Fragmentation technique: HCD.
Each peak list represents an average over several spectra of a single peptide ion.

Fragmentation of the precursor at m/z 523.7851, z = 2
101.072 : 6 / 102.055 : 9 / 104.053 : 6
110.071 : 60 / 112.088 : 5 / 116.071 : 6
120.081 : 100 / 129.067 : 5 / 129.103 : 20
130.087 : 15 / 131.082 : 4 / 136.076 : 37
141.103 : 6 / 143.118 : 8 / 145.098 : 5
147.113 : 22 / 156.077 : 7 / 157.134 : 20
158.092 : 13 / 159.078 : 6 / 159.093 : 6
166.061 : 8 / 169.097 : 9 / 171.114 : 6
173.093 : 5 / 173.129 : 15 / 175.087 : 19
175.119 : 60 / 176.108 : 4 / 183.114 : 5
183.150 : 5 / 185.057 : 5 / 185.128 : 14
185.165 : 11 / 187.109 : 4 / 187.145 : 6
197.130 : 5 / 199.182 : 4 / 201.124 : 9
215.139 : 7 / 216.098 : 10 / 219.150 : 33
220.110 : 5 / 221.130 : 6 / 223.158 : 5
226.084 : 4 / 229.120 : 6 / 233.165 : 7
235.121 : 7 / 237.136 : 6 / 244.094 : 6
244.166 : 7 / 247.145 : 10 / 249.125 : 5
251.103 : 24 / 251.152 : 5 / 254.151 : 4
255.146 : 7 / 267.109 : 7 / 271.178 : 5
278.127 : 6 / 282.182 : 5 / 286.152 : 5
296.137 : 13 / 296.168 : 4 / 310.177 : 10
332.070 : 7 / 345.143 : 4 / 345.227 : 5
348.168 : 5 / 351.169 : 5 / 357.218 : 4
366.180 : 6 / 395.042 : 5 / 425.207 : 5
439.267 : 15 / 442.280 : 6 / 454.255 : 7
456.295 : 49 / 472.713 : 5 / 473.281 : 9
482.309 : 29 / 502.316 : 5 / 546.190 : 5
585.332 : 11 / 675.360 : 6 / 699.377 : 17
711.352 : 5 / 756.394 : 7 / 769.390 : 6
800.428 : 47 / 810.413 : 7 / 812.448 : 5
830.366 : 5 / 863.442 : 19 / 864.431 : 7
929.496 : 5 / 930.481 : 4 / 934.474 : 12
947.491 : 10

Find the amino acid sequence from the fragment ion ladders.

The precursor ion (m/z 523.7851, charge 2+) has a neutral mass of 1045.556 Da.

Reading the y ions from the C-terminus, with water plus a proton (19.018) as the start:
y1 175.119: +156.101 = R
y? 456.295: +281.176 = residues not identified by this step
y? 585.332: +129.037 = E
y? 699.377: +114.045 = N
y? 800.428: +101.051 = T
y? 947.491: +147.063 = F
Last y ion to MH+: 99.07 = V

Result: VFTNE[gap 281.176]R, incomplete where a mass is shown.

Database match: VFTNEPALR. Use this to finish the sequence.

281.176: PAL, 281.174 by calculation
The whole peptide comes to 1045.556 Da, against 1045.556 measured.

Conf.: very strong
Annotation:
| m/z | ion |
|---|---|
| 102.055 | immonium E |
| 112.088 | immonium R-NH3 |
| 120.081 | immonium F |
| 158.092 | y1-NH3 |
| 175.119 | y1 |
| 219.150 | a2 |
| 247.145 | b2 |
| 271.178 | y2-NH3 |
| 282.182 | int PAL |
| 345.143 | int TNE |
| 439.267 | y4-NH3 |
| 456.295 | y4 |
| 585.332 | y5 |
| 699.377 | y6 |
| 800.428 | y7 |
| 929.496 | y8-H2O |
| 930.481 | y8-NH3 |
| 947.491 | y8 |